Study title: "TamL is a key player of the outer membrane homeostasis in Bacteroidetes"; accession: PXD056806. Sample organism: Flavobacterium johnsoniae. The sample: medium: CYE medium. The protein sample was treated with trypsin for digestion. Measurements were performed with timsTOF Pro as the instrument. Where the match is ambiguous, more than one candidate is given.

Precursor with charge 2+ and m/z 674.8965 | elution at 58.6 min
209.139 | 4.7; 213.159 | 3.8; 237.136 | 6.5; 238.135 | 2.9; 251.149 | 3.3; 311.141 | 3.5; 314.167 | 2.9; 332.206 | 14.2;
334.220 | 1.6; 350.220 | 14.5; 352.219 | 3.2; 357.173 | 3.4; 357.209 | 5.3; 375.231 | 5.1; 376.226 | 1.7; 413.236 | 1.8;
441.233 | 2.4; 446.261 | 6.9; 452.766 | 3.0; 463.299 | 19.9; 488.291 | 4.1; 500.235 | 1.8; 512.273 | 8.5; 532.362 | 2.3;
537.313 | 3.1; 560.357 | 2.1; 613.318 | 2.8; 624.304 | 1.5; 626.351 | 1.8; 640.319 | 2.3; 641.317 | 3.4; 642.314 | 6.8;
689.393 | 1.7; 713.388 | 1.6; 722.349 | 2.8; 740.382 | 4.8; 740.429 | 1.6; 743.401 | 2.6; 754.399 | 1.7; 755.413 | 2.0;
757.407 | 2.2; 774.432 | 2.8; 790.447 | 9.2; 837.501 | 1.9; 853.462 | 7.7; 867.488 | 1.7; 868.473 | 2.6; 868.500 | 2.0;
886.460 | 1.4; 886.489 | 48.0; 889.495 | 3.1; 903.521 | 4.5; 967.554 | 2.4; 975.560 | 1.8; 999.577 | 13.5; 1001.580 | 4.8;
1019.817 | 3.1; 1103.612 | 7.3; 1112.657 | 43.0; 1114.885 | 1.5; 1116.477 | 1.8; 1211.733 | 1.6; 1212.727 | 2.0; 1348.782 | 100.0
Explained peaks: 375.231 -> y3 +EVK, 446.261 -> y4 +A, 886.489 -> y8, 999.577 -> y9 +I, 1112.657 -> y10 +L, 1211.733 -> y11 +V, 237.136 -> b2 +HV, 350.220 -> b3 +L, 463.299 -> b4 +I, 560.357 -> b5 +P, 790.447 -> b7 +TE, 903.521 -> b8 +I, 1103.612 -> b10 +AE, 357.209 -> y3-H2O, 868.473 -> y8-H2O, 332.206 -> b3-H2O, 209.139 -> a2, 532.362 -> a5, 1348.782 -> prec, 213.159 -> int(VL), 441.233 -> int(IPTE), 512.273 -> int(PTEIA), 641.317 -> int(PTEIAE), 1212.727 -> y11 M+1
Suggested sequence: HVLIPTEIAEVK
How sure: 0.99
PTMs: none | Formula: C62H105N15O18 | Calculated monoisotopic mass: 1347.7762 Da | Precursor mass error: +1.7 ppm | Cleavages seen: 9 of 11 | Source protein: Hypothetical lipoprotein (Fjoh_0820, A5FLS2) | Observed mass: 1347.778 Da | Residues the ladder does not order: T6-E7, V11-K12